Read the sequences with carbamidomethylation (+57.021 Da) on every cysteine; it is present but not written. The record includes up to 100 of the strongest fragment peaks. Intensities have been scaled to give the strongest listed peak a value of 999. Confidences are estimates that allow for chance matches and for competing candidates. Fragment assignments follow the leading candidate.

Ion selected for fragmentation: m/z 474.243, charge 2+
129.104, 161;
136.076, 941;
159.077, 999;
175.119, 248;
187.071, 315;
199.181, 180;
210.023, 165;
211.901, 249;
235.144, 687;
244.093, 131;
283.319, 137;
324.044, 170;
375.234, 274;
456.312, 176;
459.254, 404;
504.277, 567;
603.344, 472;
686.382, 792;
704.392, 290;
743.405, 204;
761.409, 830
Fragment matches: 175.119 = y1; 375.234 = y3; 504.277 = y4; 603.344 = y5; 704.392 = y6; 761.409 = y7; 187.071 = b2; 244.093 = b3; 686.382 = y6-H2O; 743.405 = y7-H2O; 159.077 = a2
Best hit: DAGTVETVR
ID confidence: 0.99
Modifications: none
Elemental formula: C38H66N12O16
Calculated mass: 946.4720 Da
Matched intensity: 61%
Bond coverage: 6 of 8
Measured neutral mass: 946.471 Da
Stretches of unproven order: D1-A2, T7-V8

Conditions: The protein sample was treated with trypsin for digestion.